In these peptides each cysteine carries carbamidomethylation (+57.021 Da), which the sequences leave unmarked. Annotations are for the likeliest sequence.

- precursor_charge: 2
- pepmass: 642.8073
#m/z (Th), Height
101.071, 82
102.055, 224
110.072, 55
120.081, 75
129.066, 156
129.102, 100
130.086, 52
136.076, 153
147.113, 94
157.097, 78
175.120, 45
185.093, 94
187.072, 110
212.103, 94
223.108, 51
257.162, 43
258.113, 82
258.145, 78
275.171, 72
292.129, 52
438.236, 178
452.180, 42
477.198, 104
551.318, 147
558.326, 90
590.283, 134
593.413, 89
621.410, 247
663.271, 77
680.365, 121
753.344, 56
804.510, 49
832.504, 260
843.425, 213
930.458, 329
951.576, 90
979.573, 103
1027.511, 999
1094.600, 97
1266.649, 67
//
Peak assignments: {"147.113": "y1", "275.171": "y2", "438.236": "y3", "551.318": "y4", "680.365": "y5", "843.425": "y6", "930.458": "y7", "1027.511": "y8", "129.066": "b2", "129.102": "y1-H2O", "130.086": "y1-NH3", "257.162": "y2-H2O", "258.145": "y2-NH3", "101.071": "a2", "157.097": "internal-PS-CO", "185.093": "internal-PS", "187.072": "internal-GE", "292.129": "internal-YQ", "477.198": "internal-EPSY", "590.283": "internal-PSYEL", "753.344": "internal-PSYELY", "102.055": "imm(E)", "136.076": "imm(Y)"}
Sequences that fit: {"AGEPSYELYQK": "99%"}
Explained intensity: 69%
Source protein: Glutamate pyruvate transaminase (SMACR_06144, A0A8S8ZJI5)
Protein positions: 360-370
Organism: Sordaria macrospora
Precursor neutral mass: 1283.600 Da

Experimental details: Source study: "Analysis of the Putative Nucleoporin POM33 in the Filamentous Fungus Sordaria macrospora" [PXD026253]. Material from Sordaria macrospora was analysed. Recorded for this sample: material: mycelium; medium: biomalt maize medium (BMM), liquid; time: 3 days growth; extract: anti-TagRFP-T pulldown, in-gel tryptic digest. Proteins were digested with trypsin. The peptides were measured on Q Exactive HF. Charge deconvolution was applied to those fragments whose charge was readable.